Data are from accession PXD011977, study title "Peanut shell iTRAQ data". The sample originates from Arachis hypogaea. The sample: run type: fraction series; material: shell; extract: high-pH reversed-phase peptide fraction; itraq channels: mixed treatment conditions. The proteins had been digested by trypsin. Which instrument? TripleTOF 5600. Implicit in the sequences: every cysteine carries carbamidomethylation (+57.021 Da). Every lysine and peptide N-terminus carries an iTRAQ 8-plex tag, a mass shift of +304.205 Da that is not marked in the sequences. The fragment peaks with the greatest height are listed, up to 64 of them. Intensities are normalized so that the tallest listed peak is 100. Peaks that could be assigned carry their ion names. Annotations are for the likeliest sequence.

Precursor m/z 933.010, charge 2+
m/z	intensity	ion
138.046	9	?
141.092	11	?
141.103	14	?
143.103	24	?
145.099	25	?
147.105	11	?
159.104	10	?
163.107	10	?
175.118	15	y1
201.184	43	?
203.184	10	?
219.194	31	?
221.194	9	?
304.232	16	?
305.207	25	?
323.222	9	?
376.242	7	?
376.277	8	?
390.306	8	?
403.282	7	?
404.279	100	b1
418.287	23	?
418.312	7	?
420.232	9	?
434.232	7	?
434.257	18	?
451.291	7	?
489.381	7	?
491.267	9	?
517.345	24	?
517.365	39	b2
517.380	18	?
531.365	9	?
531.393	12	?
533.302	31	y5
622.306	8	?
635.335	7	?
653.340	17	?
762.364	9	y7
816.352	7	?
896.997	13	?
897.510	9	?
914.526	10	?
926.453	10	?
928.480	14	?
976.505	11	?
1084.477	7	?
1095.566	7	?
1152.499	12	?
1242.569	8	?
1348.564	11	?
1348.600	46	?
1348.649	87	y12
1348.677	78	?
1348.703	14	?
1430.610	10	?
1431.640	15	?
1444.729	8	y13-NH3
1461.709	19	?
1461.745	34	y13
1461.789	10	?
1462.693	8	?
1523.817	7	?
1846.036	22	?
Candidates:
#1 VIPVFNENDAVSTR, 90%
Modifications: only the fixed ones
Formula: C75[13C]7H133N22[15N]O26
Backbone bonds with an ion: 5 of 13
Neutral mass: 1864.005 Da